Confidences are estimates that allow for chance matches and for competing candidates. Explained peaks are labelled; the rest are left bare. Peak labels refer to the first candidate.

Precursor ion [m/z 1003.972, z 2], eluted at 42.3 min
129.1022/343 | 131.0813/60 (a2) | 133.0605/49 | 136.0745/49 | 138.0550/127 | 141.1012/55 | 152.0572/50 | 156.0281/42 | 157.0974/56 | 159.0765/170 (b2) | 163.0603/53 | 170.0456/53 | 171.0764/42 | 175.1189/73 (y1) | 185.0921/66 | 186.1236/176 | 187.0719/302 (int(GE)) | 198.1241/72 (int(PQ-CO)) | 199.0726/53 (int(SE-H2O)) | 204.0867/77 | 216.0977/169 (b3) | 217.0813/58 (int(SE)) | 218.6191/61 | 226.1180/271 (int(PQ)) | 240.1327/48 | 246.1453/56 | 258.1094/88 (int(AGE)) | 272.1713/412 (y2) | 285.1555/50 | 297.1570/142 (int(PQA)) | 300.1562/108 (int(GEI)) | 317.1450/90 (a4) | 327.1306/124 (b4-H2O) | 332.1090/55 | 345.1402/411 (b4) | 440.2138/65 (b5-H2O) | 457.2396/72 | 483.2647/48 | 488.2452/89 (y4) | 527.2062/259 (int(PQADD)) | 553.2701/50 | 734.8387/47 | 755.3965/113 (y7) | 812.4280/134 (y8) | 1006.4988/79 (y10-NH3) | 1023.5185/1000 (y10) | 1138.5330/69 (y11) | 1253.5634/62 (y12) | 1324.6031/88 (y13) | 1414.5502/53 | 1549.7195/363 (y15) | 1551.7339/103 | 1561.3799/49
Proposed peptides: {"SAGEIPQADDPNGPGLSEPR": "99%"}
Monoisotopic mass: 2005.9341 Da
Explained intensity: 72%
Bond coverage: 13 of 19
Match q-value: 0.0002
Neutral mass: 2005.929 Da
Stretches of unproven order: S1-A2, P6-Q7, P11-N12, P14-L16, S17-E18

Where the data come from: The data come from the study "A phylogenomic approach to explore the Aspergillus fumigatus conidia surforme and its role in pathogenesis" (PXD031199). Sample details: material: conidial surface peptides (trypsin shaving); medium: potato dextrose agar. The protease here was trypsin. For these measurements the instrument was Q Exactive HF.